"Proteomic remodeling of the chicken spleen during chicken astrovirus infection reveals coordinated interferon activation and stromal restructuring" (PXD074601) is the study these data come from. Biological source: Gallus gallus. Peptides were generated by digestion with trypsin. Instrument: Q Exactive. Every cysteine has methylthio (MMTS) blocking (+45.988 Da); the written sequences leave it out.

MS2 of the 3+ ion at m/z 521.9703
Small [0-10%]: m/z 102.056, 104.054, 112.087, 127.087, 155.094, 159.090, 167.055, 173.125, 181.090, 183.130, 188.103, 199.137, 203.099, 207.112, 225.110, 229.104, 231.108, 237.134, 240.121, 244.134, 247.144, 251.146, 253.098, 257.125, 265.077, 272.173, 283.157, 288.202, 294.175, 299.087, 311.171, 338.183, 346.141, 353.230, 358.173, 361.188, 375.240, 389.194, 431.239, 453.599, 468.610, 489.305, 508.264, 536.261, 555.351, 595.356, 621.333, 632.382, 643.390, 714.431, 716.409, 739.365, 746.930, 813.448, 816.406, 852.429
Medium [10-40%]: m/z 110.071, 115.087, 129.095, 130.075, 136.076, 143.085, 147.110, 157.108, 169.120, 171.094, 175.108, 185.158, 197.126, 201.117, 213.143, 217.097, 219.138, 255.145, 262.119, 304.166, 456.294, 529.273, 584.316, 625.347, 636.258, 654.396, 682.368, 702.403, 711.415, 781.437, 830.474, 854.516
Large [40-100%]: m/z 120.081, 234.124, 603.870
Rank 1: AANTPVRPTTVALPR, almost certain, 99%
Modified residues: none
Calculated monoisotopic mass: 1562.8893 Da
Share of listed intensity explained: 25%
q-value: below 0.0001
Organism: Gallus gallus
Observed mass: 1562.889 Da
Matched peaks:
* 112.087 = R-NH3 immonium
* 115.087 = a2
* 157.108 = y1-H2O
* 255.145 = y2-NH3
* 257.125 = b3
* 272.173 = y2
* 353.230 = int PVR
* 358.173 = b4
* 456.294 = y4
* 595.356 = y11-NH3(2+)
* 603.870 = y11(2+)
* 654.396 = y12(2+)
* 702.403 = y13-H2O(2+)
* 711.415 = y13(2+)
* 746.930 = y14(2+)
* 854.516 = y8
Likely co-fragmented peptide: NFVGPPHFK, charge 2, m/z 521.78; its peaks: b2 262.119, b3 361.188, y3 431.239, y5 625.347, y6 682.368, y7 781.437